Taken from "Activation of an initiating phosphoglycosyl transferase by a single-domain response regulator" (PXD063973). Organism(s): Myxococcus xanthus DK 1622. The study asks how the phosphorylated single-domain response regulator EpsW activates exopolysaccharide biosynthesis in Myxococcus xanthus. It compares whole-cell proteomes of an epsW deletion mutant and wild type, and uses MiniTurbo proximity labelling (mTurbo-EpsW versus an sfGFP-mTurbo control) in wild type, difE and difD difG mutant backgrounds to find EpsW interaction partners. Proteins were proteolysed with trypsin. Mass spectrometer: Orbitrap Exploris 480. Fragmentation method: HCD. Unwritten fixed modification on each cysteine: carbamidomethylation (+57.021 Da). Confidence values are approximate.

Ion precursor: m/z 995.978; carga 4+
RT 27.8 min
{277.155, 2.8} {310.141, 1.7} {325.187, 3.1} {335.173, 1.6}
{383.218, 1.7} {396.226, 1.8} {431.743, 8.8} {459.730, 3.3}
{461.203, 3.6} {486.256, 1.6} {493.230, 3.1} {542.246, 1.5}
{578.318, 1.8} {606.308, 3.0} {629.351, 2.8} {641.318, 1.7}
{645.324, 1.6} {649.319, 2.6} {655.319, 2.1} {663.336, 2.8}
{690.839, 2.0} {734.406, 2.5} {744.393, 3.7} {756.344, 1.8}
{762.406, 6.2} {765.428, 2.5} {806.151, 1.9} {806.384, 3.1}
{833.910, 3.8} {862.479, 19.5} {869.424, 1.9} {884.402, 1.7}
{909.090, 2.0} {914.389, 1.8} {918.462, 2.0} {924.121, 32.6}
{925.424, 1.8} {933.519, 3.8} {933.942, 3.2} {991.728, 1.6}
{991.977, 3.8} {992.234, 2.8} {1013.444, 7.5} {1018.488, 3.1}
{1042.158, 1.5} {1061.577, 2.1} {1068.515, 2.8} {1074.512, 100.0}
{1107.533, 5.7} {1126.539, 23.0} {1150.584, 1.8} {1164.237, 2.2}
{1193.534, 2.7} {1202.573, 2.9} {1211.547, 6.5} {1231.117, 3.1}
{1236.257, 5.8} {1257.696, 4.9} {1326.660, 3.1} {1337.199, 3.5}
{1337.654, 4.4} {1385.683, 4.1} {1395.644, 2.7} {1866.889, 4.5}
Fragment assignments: 924.121 [y25(3+)]; 1013.444 [b9]; 1211.547 [b11]; 1385.683 [y25(2+)]; 991.977 [p-NH3(4+) isotope]; 833.910 [y15(2+)]; 1231.117 [y22(2+)]; 992.234 [p-NH3(4+) 2nd isotope]; 1193.534 [b11-H2O]; 756.344 [b7]; 641.318 [b6]; 310.141 [internal PPD]; 884.402 [b8]; 991.728 [p-NH3(4+)]; 542.246 [b5]
Interpretation: VPDTEVDQEPTPPDPNDQQLVVQLDKDGGYSINTEK
Conf.: 0.90
Monoisotopic mass: 3979.8811 Da
Explained intensity: 22%
Bond coverage: 8 of 35
Protein: Biopolymer transport protein, ExbD/TolR family (MXAN_1446, Q1DCC0)
Protein's organism: Myxococcus xanthus
Neutral mass: 3979.883 Da
Residues the ladder does not order: V1-E5, P10-T11, P12-D14, P15-V21, V22-K36